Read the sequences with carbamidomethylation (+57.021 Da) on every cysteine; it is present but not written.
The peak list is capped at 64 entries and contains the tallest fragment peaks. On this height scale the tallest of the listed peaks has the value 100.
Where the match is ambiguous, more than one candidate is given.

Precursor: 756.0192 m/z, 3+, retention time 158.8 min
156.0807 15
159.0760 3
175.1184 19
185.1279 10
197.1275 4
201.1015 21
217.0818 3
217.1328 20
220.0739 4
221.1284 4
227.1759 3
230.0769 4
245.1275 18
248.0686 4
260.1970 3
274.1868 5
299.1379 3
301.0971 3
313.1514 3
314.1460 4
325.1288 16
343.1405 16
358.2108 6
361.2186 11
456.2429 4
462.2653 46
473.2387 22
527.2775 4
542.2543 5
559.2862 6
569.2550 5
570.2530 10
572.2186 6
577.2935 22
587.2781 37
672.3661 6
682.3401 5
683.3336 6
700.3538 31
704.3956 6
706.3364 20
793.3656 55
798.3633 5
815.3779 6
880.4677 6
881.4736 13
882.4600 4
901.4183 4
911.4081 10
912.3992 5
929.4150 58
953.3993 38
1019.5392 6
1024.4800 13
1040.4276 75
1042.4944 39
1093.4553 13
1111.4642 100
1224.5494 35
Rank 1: [+42.0106]-WNPFIDNIIASCSEDTSVR [0.90]
Mass error: -0.6 ppm; Intensity explained: 84%; Order not fixed by the main ion series: W1-N2, P3-D6
Ion assignments:
156.0807 15 ?
159.0760 3 internal AS
175.1184 19 y1
185.1279 10 internal IA
197.1275 4 ?
201.1015 21 a1
217.0818 3 internal SE
217.1328 20 internal PF-CO
220.0739 4 internal SC-CO
221.1284 4 ?
227.1759 3 internal II
230.0769 4 internal DN
245.1275 18 internal PF
248.0686 4 internal SC
260.1970 3 ?
274.1868 5 y2
299.1379 3 ?
301.0971 3 ?
313.1514 3 ?
314.1460 4 ?
325.1288 16 b2-H2O
343.1405 16 b2
358.2108 6 internal PFI
361.2186 11 y3
456.2429 4 internal IDNI
462.2653 46 y4
473.2387 22 internal PFID
527.2775 4 ?
542.2543 5 ?
559.2862 6 y5-H2O
569.2550 5 b4-H2O
570.2530 10 ?
572.2186 6 ?
577.2935 22 y5
587.2781 37 internal PFIDN
672.3661 6 ?
682.3401 5 b5-H2O
683.3336 6 ?
700.3538 31 ?
704.3956 6 ?
706.3364 20 y6
793.3656 55 y7
798.3633 5 ?
815.3779 6 b6
880.4677 6 ?
881.4736 13 ?
882.4600 4 ?
901.4183 4 a7
911.4081 10 b7-H2O
912.3992 5 ?
929.4150 58 b7
953.3993 38 y8
1019.5392 6 ?
1024.4800 13 b8-H2O
1040.4276 75 y9
1042.4944 39 b8
1093.4553 13 y10-H2O
1111.4642 100 y10
1224.5494 35 y11

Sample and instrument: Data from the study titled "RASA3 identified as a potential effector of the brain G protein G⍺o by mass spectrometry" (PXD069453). Organism of origin: Mus musculus. Sample details: material: whole brain lysate immunoprecipitate; treatment: anti-Gαo IP, GTPγS; dose: 100 µM nucleotide; extract: gel plug in-gel tryptic digest. Digested with trypsin. Run on Q Exactive Plus.